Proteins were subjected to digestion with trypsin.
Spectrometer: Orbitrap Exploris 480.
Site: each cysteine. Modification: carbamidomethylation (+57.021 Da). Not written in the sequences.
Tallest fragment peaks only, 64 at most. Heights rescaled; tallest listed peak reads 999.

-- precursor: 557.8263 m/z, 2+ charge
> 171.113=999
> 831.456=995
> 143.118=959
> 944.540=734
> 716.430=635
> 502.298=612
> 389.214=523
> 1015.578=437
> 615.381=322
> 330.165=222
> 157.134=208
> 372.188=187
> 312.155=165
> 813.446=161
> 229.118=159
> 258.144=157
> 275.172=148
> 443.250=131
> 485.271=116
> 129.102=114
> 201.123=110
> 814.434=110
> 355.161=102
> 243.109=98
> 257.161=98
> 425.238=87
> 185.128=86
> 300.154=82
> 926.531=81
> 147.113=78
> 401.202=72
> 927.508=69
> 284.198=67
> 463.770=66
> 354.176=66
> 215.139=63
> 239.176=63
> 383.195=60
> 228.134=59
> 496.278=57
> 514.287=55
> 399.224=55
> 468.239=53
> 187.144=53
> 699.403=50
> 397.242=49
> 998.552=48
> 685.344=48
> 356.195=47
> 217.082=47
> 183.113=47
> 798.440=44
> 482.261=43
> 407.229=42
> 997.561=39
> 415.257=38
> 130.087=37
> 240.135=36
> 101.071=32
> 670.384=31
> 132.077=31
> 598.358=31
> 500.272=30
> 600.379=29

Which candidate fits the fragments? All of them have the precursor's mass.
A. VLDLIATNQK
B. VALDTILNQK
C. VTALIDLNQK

B
How many b and y ions match? 4 for A, 13 for B and 6 for C.

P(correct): 99%
Labelled peaks:
| m/z | ion |
|---|---|
| 171.113 | b2 |
| 831.456 | y7 |
| 143.118 | a2 |
| 944.540 | y8 |
| 716.430 | y6 |
| 502.298 | y4 |
| 389.214 | y3 |
| 1015.578 | y9 |
| 615.381 | y5 |
| 330.165 | internal LDT |
| 157.134 | internal AL-CO |
| 372.188 | y3-NH3 |
| 312.155 | internal LDT-H2O |
| 813.446 | y7-H2O |
| 229.118 | internal LD |
| 258.144 | y2-NH3 |
| 275.172 | y2 |
| 443.250 | internal LDTI |
| 485.271 | y4-NH3 |
| 129.102 | y1-H2O |
| 201.123 | internal LD-CO |
| 814.434 | y7-NH3 |
| 243.109 | internal NQ |
| 257.161 | y2-H2O |
| 185.128 | internal AL |
| 300.154 | internal ALD |
| 926.531 | y8-H2O |
| 147.113 | y1 |
| 401.202 | internal ALDT |
| 927.508 | y8-NH3 |
| 284.198 | b3 |
| 463.770 | y8-H2O++ |
| 215.139 | internal TI |
| 228.134 | internal LN |
| 399.224 | b4 |
| 187.144 | internal TI-CO |
| 699.403 | y6-NH3 |
| 998.552 | y9-NH3 |
| 356.195 | internal LNQ |
| 217.082 | internal DT |
| 482.261 | b5-H2O |
| 407.229 | y7-H2O++ |
| 997.561 | y9-H2O |
| 130.087 | y1-NH3 |
| 101.071 | imm(Q) |
| 598.358 | y5-NH3 |
| 500.272 | b5 |